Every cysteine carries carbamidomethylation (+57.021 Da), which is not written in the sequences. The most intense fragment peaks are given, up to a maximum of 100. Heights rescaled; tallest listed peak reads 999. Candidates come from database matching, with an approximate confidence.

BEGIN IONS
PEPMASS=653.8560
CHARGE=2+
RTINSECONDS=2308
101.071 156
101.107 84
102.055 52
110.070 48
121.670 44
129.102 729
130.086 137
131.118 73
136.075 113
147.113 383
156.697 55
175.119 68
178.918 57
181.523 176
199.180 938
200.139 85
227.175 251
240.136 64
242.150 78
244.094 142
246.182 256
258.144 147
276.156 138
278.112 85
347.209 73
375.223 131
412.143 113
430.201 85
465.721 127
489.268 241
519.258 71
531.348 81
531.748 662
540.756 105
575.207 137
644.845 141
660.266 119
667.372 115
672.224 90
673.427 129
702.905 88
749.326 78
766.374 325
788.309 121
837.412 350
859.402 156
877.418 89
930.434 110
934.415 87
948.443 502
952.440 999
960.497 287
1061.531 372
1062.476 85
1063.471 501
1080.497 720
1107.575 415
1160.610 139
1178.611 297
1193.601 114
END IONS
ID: KAFGDDAATAIVK
Estimated confidence: near certain
Chemical formula: C58H95N15O19 | Calculated monoisotopic mass: 1305.6929 Da | Precursor mass error: +3.5 ppm | Share of listed intensity explained: 38% | Bond coverage: 10 of 12 | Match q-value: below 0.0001 | Protein: very-long-chain (3R)-3-hydroxyacyl-CoA dehydratase (TGME49_311290, A0A125YHT2) | Species: Toxoplasma gondii | Precursor neutral mass: 1305.697 Da | Residues whose order the peaks leave open: G4-D5
Interpreted peaks:
- y1-H2O, 129.10
- b10, 948.44
- y11, 1107.58
- y1, 147.11
- b11, 1061.53
- y12, 1178.61
- y10, 960.50
- y2, 246.18
- b9-H2O, 859.40
- precursor-H2O++, 644.85
- b12, 1160.61
- y1-NH3, 130.09
- y7, 673.43
- b10-H2O++, 465.72
- b10-H2O, 930.43
- b9, 877.42
- b9-H2O++, 430.20
- b2, 200.14
- a1, 101.11
- y5, 531.35
- b3, 347.21
- b5, 519.26

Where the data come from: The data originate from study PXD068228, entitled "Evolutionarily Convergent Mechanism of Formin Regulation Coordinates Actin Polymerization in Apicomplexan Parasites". The sample was taken from Toxoplasma gondii ME49. Bead-bound proteins boiled in reducing buffer, partly separated on 12% Bis-Tris gel, Coomassie-stained, excised, reduced, alkylated, trypsin-digested in gel; 2 h C18 nanoLC on Orbitrap Eclipse, data-dependent HCD MS2. Sample conditions: strain: ME49; extract: in-gel tryptic digest. The peptides come from proteins digested with trypsin. Spectrometer: Orbitrap Eclipse.